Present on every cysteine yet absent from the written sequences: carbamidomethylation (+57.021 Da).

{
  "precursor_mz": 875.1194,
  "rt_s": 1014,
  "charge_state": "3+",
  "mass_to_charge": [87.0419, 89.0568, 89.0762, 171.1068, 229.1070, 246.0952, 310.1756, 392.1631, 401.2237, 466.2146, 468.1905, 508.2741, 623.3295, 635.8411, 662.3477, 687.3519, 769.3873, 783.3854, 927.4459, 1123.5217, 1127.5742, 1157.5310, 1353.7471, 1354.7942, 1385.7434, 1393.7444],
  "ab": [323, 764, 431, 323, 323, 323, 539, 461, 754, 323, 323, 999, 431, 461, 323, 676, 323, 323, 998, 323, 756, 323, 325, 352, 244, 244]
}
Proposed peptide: IPM(ox)FGICLGHQLLSIAQGYPTYK
Est. probability: 0.60
Neutral mass: 2622.336 Da
Annotated peaks: y2 = 310.1756 | y4 = 508.2741 | y8 = 927.4459 | y10 = 1127.5742 | y12 = 1353.7471 | internal-PM(ox)F = 392.1631

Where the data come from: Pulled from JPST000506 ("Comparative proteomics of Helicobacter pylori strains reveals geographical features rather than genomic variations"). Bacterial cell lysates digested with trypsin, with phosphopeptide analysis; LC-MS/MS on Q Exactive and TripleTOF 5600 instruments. The proteins were cleaved with trypsin.